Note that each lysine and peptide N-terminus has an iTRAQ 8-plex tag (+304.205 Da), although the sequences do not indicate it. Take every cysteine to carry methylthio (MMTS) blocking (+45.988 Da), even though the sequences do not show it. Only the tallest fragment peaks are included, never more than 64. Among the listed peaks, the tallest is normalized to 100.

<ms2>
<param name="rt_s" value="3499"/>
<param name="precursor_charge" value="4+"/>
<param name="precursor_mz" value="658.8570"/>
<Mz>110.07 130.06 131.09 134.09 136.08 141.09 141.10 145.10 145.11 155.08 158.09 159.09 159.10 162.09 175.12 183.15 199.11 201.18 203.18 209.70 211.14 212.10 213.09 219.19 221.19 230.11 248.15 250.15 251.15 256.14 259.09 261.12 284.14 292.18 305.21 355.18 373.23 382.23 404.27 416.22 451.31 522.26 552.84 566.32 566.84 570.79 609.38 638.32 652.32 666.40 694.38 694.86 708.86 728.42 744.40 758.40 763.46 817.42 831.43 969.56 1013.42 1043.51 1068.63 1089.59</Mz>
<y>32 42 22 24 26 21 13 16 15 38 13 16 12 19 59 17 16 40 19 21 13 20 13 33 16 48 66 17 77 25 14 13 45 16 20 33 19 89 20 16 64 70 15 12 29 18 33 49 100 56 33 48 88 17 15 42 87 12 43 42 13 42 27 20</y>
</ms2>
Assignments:
m/z 110.07: immonium H
m/z 136.08: immonium Y
m/z 155.08: int. PG
m/z 159.09: immonium W
m/z 212.10: int. PGG
m/z 213.09: int. PD
m/z 256.14: int. PW-CO
m/z 261.12: int. PY
m/z 284.14: int. PW
m/z 305.21: cleaved tag
m/z 355.18: int. PWA
m/z 373.23: y5-H2O++
m/z 382.23: y5++
m/z 416.22: b4++
m/z 451.31: y1
m/z 522.26: b6++
m/z 566.32: b2
m/z 570.79: b7++
m/z 609.38: y3
m/z 652.32: b8++
m/z 666.40: y4
m/z 694.38: b3
m/z 708.86: b9++
m/z 758.40: b10++
m/z 763.46: y5
m/z 831.43: b4
m/z 1043.51: b6
Possible peptides: {"NFQHPDPYIVPWAPGGTK": "confident"}
PTMs: only the fixed ones | Formula: C110[13C]14H182N30[15N]2O31 | Matched intensity: 53% | Source protein: NADH dehydrogenase [ubiquinone] 1 beta subcomplex subunit 9 (LOC123166843, A0A1D6CQ74) | Location: 75-92 | Observed mass: 2631.399 Da | Stretches of unproven order: N1-F2, P5-D6, P11-A13, G16-T17

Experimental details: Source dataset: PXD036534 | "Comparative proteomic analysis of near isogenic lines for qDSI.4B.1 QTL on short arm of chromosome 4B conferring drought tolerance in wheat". Sampled organism(s): Triticum aestivum. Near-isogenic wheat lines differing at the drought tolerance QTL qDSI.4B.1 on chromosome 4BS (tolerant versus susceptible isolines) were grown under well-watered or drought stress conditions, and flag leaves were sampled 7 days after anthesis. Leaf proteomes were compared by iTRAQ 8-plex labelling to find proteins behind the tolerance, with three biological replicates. Sample details: strain: near-isogenic line pair qDSI.4B.1-8; material: flag leaf; time: 7 days after anthesis; fraction: 8. Digestion enzyme: trypsin. The measurements were made on Q Exactive HF.